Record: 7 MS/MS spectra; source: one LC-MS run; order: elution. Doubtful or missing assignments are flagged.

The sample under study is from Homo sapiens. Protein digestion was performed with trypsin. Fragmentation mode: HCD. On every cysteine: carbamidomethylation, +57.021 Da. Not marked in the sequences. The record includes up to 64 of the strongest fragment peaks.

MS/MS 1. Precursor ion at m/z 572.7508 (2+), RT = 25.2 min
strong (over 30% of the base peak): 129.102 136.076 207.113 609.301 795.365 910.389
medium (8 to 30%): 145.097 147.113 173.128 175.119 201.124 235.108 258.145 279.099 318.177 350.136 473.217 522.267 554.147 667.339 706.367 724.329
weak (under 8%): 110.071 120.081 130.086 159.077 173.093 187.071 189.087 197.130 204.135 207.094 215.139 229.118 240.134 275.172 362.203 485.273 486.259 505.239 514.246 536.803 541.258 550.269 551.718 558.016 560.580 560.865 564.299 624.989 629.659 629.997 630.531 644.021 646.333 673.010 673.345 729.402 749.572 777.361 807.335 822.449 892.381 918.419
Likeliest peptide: AYDADSGFNGK [very strong, 99%]
Mods: none; Calculated mass: 1143.4833 Da; Neutral mass: 1143.487 Da; Order taken from the database: A1-Y2, G7-F8
Fragment matches: immonium F = 120.081, y1-H2O = 129.102, y1-NH3 = 130.086, immonium Y = 136.076, y1 = 147.113, int. DA-CO = 159.077, int. DA = 187.071, y2 = 204.135, a2 = 207.113, b2 = 235.108, int. YD = 279.099, y3 = 318.177, b3 = 350.136, y5-NH3 = 505.239, y5 = 522.267, y6 = 609.301, y7 = 724.329, y8-H2O = 777.361, y8 = 795.365, y9-H2O = 892.381, y9 = 910.389

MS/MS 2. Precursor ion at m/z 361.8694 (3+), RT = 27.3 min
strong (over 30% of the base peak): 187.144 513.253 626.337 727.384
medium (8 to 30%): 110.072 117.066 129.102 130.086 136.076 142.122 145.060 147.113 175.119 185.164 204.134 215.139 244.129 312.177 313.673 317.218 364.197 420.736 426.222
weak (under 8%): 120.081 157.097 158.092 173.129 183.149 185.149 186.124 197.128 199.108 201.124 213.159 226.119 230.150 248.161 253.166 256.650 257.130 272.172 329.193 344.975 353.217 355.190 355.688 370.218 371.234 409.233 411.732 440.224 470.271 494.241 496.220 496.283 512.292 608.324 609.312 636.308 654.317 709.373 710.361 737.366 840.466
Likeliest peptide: SGVITLSNHR [very strong, 99%]
Mods: none; Calculated mass: 1082.5833 Da; Neutral mass: 1082.586 Da; Order taken from the database: S1-G2
Fragment matches: immonium H = 110.072, a2 = 117.066, int. GV-CO = 129.102, b2 = 145.060, int. GV = 157.097, y1-NH3 = 158.092, int. LS-CO = 173.129, y1 = 175.119, int. VI-CO = 185.164, int. IT-CO = 187.144, int. IT-H2O = 197.128, int. LS = 201.124, int. VI = 213.159, int. IT = 215.139, b3-H2O = 226.119, b3 = 244.129, y4++ = 257.130, y2 = 312.177, y5++ = 313.673, y6-H2O++ = 355.190, y6++ = 364.197, y7-H2O++ = 411.732, y7++ = 420.736, y3 = 426.222, y8++ = 470.271, y4 = 513.253, y5-H2O = 608.324, y5-NH3 = 609.312, y5 = 626.337, y6-H2O = 709.373, y6-NH3 = 710.361, y6 = 727.384, y7 = 840.466

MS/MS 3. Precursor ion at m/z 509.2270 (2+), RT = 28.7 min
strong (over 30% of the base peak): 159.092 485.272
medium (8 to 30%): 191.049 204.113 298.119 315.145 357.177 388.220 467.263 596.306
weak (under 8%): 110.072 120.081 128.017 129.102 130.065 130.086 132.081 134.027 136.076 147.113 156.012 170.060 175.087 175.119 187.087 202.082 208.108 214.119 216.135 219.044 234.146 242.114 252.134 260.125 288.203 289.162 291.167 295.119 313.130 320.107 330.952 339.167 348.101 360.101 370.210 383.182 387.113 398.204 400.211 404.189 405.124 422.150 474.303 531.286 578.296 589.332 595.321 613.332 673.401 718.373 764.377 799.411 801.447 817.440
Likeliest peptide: GCWQPPGSK at M+1 [strong, 90%]
Mods: only the fixed ones; Calculated mass: 1015.4546 Da; Neutral mass: 1016.439 Da (M+1 peak); Order taken from the database: G1-C2
Fragment matches: y1-H2O = 129.102, y1-NH3 = 130.086, y1 = 147.113, immonium W = 159.092, y2-H2O = 216.135, y2 = 234.146, int. PGS = 242.114, int. PPG = 252.134, y3 = 291.167, int. WQ = 315.145, int. PPGS = 339.167, y4-H2O = 370.210, y4 = 388.220, y7++ = 400.211, y5-H2O = 467.263, y5 = 485.272, y6-H2O = 595.321, y6-NH3 = 596.306, y6 = 613.332, y7 = 799.411

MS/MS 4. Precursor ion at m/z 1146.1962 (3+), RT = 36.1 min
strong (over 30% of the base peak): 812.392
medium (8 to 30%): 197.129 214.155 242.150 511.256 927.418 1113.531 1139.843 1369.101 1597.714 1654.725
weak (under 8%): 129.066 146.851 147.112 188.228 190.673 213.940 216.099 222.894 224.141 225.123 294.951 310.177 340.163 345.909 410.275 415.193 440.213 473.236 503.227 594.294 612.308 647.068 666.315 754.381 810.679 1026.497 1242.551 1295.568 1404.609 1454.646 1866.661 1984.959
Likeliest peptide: QLSQATAAATNHTTDNGVGPEEESVDPNQYYK at M+1 [moderate, 80%] or QLSQATAAATNHTTDN(deam)GVGPEEESVDPNQYYK [very weak, 5%]
Neutral mass: 3435.567 Da (M+1 peak)
Fragment matches under the best match: y1 = 147.112, a2 = 214.155, int. SQ = 216.099, b2-H2O = 224.141, b2-NH3 = 225.123, b2 = 242.150, y2 = 310.177, int. HTT = 340.163, b4-NH3 = 440.213, y3 = 473.236, int. PNQY = 503.227, b5-NH3 = 511.256, b6-NH3 = 612.308, b8-NH3 = 754.381, y6 = 812.392, y7 = 927.418, y8 = 1026.497, y9 = 1113.531, p-H2O+++ = 1139.843, y10 = 1242.551, y27++ = 1454.646, y13 = 1597.714, y14 = 1654.725

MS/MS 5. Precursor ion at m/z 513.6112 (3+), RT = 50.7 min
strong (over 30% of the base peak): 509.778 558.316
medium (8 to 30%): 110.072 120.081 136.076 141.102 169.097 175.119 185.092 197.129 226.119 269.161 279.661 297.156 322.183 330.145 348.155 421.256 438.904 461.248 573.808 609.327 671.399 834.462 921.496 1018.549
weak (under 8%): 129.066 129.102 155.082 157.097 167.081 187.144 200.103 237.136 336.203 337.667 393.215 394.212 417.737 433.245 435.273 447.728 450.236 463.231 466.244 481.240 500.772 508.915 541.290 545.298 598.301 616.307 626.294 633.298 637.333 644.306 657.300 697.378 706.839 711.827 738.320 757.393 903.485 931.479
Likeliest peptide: (pyro)-QLPAGAPSYIHVFR [very strong, 99%]
Mods: cyclisation to pyroglutamate on the N-terminus; Calculated mass: 1537.8041 Da; Neutral mass: 1537.812 Da; Order taken from the database: Q1-L2, P3-A4, V12-F13
Fragment matches: immonium H = 110.072, immonium F = 120.081, int. AG = 129.066, immonium Y = 136.076, int. PA-CO = 141.102, int. PS-CO = 157.097, int. PS-H2O = 167.081, int. PA = 169.097, y1 = 175.119, int. PS = 185.092, a2 = 197.129, int. AGA = 200.103, int. PAG = 226.119, int. HV = 237.136, y4++ = 279.661, int. PAGA = 297.156, int. PSY-H2O = 330.145, y5++ = 336.203, int. PSY = 348.155, b4 = 393.215, int. PAGAP = 394.212, y6++ = 417.737, y3 = 421.256, y12+++ = 438.904, b5 = 450.236, y7++ = 461.248, int. PAGAPS = 481.240, y8-H2O++ = 500.772, y8++ = 509.778, y4-NH3 = 541.290, y9++ = 545.298, y4 = 558.316, y10++ = 573.808, int. PSYIH = 598.301, y5 = 671.399, y6 = 834.462, y7-H2O = 903.485, y7 = 921.496, y8 = 1018.549

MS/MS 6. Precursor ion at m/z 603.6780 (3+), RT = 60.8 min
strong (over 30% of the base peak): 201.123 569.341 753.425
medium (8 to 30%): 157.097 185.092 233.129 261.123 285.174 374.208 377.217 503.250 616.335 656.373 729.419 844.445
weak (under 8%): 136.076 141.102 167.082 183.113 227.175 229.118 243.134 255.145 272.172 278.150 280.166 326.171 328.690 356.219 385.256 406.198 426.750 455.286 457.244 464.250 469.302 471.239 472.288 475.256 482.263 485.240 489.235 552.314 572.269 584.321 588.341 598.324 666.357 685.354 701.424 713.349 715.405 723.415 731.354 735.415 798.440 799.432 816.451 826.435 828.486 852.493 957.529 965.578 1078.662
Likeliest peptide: DLPYLELLVPSPSLPR [very strong, 99%]
Mods: none; Calculated mass: 1808.0084 Da; Neutral mass: 1808.012 Da; Order taken from the database: D1-L2, L5-E6, P15-R16
Fragment matches: immonium Y = 136.076, int. PS-CO = 157.097, int. PS-H2O = 167.082, int. PS = 185.092, a2 = 201.123, int. LL = 227.175, b2 = 229.118, int. PY-CO = 233.129, int. LE = 243.134, y2-NH3 = 255.145, int. PY = 261.123, y2 = 272.172, y5++ = 285.174, b3 = 326.171, y6++ = 328.690, int. LEL = 356.219, int. LPY = 374.208, y7++ = 377.217, y3 = 385.256, int. YLE = 406.198, y8++ = 426.750, int. ELLV = 455.286, int. LELL = 469.302, y4 = 472.288, int. PSPSL = 482.263, b4 = 489.235, int. PYLE = 503.250, y5-NH3 = 552.314, y5 = 569.341, int. PYLEL = 616.335, y6 = 656.373, b6-H2O = 713.349, int. PYLELL = 729.419, b6 = 731.354, y7-H2O = 735.415, y7 = 753.425, a7 = 816.451, b7-H2O = 826.435, b7 = 844.445, y8 = 852.493, b8 = 957.529, y9 = 965.578, y10 = 1078.662

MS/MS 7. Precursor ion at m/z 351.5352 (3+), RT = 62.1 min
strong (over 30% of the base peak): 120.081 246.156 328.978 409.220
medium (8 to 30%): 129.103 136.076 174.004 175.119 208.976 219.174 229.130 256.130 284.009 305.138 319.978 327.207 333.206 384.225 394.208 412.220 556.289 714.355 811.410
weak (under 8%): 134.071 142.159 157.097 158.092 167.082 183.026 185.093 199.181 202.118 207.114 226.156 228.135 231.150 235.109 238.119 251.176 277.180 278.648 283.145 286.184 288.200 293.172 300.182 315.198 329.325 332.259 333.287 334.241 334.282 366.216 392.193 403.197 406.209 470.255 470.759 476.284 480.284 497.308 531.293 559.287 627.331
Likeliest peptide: IKPSAFYAR [very strong, 99%]
Mods: none; Calculated mass: 1051.5815 Da; Neutral mass: 1051.584 Da; Order taken from the database: none
Fragment matches: immonium F = 120.081, immonium Y = 136.076, int. PS-CO = 157.097, y1-NH3 = 158.092, int. PS-H2O = 167.082, y1 = 175.119, int. PS = 185.093, int. YA-CO = 207.114, int. KP = 226.156, y2-NH3 = 229.130, int. YA = 235.109, int. PSA-H2O = 238.119, y2 = 246.156, int. PSA = 256.130, y4++ = 278.648, int. KPSA = 384.225, y3-NH3 = 392.193, int. PSAF = 403.197, y7++ = 406.209, y3 = 409.220, y8++ = 470.255, y8++ isotope = 470.759, b5-NH3 = 480.284, b5 = 497.308, y4 = 556.289, y5 = 627.331, y6 = 714.355, y7 = 811.410